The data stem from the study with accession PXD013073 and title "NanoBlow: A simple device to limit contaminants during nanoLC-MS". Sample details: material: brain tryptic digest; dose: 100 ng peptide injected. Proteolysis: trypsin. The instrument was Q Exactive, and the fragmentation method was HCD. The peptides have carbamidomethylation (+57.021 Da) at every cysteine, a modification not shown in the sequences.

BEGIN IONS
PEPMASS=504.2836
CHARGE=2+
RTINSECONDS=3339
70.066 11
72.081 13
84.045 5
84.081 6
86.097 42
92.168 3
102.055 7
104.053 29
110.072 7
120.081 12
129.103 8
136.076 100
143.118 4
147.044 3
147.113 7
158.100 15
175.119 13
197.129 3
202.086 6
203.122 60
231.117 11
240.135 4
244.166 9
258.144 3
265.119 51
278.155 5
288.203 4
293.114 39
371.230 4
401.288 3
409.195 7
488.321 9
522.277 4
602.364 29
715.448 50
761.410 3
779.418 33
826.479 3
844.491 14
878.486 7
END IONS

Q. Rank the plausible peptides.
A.
  YEINSLIR, probability 99%

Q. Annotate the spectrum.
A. 84.045 E-18 immonium, 86.097 L/I immonium, 102.055 E immonium, 136.076 Y immonium, 175.119 y1, 265.119 a2, 288.203 y2, 293.114 b2, 401.288 y3, 488.321 y4, 602.364 y5, 715.448 y6, 826.479 y7-18, 844.491 y7
Another precursor seems to contribute: MVGTVIMMK/2 at m/z 505.27, with 147.113 y1, 231.117 b2, 278.155 y2, 409.195 y3, 522.277 y4, 779.418 y7, 878.486 y8